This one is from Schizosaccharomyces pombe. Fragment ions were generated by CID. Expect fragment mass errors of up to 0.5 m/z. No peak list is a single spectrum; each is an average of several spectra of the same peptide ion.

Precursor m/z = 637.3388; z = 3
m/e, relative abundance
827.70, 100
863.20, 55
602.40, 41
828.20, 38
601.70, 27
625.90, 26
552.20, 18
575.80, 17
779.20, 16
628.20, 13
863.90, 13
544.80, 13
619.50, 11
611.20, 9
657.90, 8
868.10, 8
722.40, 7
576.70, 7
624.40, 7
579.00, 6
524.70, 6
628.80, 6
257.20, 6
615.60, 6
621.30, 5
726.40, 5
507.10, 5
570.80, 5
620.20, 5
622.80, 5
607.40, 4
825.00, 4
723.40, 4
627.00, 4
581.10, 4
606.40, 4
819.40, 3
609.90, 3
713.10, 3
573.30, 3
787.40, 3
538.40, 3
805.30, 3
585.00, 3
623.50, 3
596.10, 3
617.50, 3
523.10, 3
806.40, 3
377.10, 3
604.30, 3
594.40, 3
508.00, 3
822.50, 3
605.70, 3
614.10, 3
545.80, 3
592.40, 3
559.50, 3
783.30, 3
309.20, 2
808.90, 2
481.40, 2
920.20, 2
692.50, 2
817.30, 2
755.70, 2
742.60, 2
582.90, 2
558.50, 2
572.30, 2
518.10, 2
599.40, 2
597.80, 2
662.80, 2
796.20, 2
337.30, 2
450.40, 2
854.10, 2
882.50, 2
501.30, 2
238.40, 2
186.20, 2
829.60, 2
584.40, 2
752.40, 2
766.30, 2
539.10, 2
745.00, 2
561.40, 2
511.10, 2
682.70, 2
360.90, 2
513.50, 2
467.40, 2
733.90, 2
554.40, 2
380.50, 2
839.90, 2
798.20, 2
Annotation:
mz,ion
257.20,b3
538.40,y4
544.80,y9++
552.20,y14+++
575.80,y15+++
601.70,y10++
779.20,y13++
822.50,b8
827.70,y14++
863.20,y15++
Match: ANAPLEILGQHLDYVEK
Reliability: firm, 99%
Modifications: none | Elemental formula: C86H136N22O27 | Monoisotopic mass: 1908.9945 Da | Taxon: Schizosaccharomyces pombe